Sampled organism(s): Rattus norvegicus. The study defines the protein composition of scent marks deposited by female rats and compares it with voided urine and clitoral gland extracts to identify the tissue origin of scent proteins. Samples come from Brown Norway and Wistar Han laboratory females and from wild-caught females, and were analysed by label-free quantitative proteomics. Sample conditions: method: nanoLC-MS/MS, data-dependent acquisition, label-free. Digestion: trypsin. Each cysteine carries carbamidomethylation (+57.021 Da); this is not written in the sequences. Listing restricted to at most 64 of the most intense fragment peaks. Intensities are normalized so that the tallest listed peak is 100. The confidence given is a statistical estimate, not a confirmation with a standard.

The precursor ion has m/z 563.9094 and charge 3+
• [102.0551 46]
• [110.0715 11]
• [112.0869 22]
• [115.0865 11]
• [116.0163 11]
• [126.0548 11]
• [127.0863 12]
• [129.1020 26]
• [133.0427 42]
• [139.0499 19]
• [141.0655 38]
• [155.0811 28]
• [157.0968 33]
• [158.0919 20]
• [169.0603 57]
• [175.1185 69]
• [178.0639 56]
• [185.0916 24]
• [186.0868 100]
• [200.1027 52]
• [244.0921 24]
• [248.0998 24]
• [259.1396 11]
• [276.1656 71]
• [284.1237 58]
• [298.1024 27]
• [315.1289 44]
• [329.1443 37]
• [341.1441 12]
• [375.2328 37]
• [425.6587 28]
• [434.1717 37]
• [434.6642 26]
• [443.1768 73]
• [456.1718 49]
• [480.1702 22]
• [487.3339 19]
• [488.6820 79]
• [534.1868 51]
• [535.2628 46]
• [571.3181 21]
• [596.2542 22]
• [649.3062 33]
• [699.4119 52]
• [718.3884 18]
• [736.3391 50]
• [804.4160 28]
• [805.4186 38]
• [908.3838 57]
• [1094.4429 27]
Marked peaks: 102.0551 = imm. E | 112.0869 = imm. R-NH3 | 133.0427 = imm. C(cam) | 158.0919 = a2+ | 169.0603 = b2-NH3+ | 175.1185 = y1+ | 186.0868 = b2+ | 244.0921 = GEG internal | 259.1396 = y2-NH3+ | 276.1656 = y2+ | 284.1237 = PGE internal | 298.1024 = b3-NH3+ | 315.1289 = b3+ | 341.1441 = NEP internal | 375.2328 = y3+ | 456.1718 = PGEGD internal | 535.2628 = y4+ | 596.2542 = y11++ | 649.3062 = y5+ | 736.3391 = y6+ | 908.3838 = y8+ | 1094.4429 = y10+
Proposed sequence: ANEPSPGEGDSNCVTR 0.99
Molecular formula: C65H104N22O29S
Theoretical neutral mass: 1688.7060 Da
Error: +0.2 ppm
Cleavages seen: 11 of 15
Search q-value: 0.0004
Organism: Rattus norvegicus